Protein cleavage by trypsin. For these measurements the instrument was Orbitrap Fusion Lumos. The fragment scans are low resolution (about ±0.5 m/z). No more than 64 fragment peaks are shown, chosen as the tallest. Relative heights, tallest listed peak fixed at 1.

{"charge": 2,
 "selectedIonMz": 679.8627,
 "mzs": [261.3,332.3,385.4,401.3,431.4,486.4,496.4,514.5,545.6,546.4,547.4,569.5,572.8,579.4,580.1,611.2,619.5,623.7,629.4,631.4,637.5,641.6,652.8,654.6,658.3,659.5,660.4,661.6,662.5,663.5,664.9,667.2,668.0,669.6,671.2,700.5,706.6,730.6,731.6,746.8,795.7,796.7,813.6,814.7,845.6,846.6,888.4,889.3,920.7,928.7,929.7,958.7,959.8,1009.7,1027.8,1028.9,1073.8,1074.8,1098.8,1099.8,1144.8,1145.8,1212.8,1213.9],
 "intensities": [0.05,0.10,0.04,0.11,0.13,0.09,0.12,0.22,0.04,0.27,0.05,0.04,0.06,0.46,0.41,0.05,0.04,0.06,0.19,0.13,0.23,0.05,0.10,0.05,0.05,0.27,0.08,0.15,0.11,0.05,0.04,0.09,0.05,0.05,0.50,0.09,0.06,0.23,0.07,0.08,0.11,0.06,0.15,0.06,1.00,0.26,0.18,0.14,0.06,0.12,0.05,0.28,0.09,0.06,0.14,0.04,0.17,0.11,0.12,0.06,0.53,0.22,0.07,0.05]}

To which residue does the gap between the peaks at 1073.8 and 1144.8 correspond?
The residue matching the gap of 71.0 is alanine (A), residue mass 71.0.

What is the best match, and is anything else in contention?
LTADIDALDVANK - 99%

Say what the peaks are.
261.3 is y2, 332.3 is y3, 401.3 is b4, 431.4 is y4, 514.5 is b5, 546.4 is y5, 547.4 is y5 M+1, 623.7 is y12^2, 629.4 is b6, 641.6 is y6-H2O, 659.5 is y6, 660.4 is y6 M+1, 671.2 is prec-H2O^2, 700.5 is b7, 730.6 is y7, 731.6 is y7 M+1, 795.7 is b8-H2O, 796.7 is b8-H2O M+1, 813.6 is b8, 814.7 is b8 M+1, 845.6 is y8, 846.6 is y8 M+1, 928.7 is b9, 929.7 is b9 M+1, 958.7 is y9, 959.8 is y9 M+1, 1009.7 is b10-H2O, 1027.8 is b10, 1028.9 is b10 M+1, 1073.8 is y10, 1074.8 is y10 M+1, 1098.8 is b11, 1099.8 is b11 M+1, 1144.8 is y11, 1145.8 is y11 M+1, 1212.8 is b12, 1213.9 is b12 M+1

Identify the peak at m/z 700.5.
The peak at m/z 700.5 belongs to b7, i.e. the first 7 residues (LTADIDA), charge 1+.